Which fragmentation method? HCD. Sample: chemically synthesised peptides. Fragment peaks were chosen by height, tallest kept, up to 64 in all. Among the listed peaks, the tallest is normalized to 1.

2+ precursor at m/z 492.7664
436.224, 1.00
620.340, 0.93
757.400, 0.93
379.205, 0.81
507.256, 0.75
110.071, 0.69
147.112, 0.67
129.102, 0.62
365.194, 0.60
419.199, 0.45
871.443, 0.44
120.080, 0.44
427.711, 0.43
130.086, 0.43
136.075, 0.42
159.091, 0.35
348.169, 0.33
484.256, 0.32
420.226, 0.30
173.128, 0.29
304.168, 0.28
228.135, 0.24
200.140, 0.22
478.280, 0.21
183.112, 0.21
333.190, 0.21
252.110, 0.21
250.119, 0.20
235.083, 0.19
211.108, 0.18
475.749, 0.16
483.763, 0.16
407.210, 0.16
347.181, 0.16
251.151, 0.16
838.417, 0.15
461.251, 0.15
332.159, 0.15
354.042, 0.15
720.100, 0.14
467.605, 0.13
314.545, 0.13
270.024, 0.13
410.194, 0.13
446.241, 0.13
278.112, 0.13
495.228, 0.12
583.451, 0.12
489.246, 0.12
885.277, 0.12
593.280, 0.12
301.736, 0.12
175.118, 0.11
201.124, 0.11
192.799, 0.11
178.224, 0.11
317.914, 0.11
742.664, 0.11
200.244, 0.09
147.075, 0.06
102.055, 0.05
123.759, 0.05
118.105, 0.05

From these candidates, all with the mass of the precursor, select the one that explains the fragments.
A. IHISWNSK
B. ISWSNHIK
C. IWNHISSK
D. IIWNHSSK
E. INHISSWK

E, namely INHISSWK. Looking at matched b and y ions, we get 5 for A, 5 for B, 4 for C, 4 for D and 13 for E.

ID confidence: secure, 99%
Explained peaks: 147.112 [y1+], 333.190 [y2+], 420.226 [y3+], 507.256 [y4+], 620.340 [y5+], 757.400 [y6+], 379.205 [y6++], 871.443 [y7+], 436.224 [y7++], 228.135 [b2+], 365.194 [b3+], 478.280 [b4+], 838.417 [b7+], 129.102 [y1-H2O+], 130.086 [y1-NH3+], 489.246 [y4-H2O+], 427.711 [y7-NH3++], 211.108 [b2-NH3+], 347.181 [b3-H2O+], 348.169 [b3-NH3+], 461.251 [b4-NH3+], 200.140 [a2+], 483.763 [p-H2O++], 484.256 [p-NH3++], 173.128 [internal IS-CO], 183.112 [internal IS-H2O], 201.124 [internal IS], 251.151 [internal HI], 252.110 [internal NH], 110.071 [H immonium], 159.091 [W immonium]